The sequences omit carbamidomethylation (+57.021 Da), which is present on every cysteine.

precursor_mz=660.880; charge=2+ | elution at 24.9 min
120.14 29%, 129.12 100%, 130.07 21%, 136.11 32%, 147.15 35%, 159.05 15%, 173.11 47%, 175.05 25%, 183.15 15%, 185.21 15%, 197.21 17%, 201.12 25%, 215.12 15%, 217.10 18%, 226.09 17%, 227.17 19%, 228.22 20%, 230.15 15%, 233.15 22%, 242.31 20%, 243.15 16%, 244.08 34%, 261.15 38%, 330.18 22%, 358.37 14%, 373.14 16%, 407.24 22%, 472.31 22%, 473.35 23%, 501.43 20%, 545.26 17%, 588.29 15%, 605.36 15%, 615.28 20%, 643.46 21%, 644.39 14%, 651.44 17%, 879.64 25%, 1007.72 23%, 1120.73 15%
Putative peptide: SIIKYENIVNK
Confidence: 0.99
Also possible: -
Elemental formula: C60H101N15O18
Theoretical neutral mass: 1319.7449 Da
Matched intensity: 46%
Assigned peaks: 129.12 y1-H2O; 136.11 imm Y; 147.15 y1; 173.11 a2; 183.15 b2-H2O; 201.12 b2; 244.08 y2-NH3; 261.15 y2; 473.35 y4; 605.36 b5; 879.64 y7; 1007.72 y8; 1120.73 y9

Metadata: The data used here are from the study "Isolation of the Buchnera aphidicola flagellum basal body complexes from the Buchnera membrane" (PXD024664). The sample derives from Buchnera aphidicola str. APS (Acyrthosiphon pisum). Conditions of this sample: strain: APS (symbiont of Acyrthosiphon pisum); material: Buchnera cells isolated from pea aphids; host: Acyrthosiphon pisum line LSR1, 4th instar. For digestion, trypsin was used. For these measurements the instrument was Orbitrap Fusion. Low-resolution MS/MS; allow 0.5 m/z on fragment masses.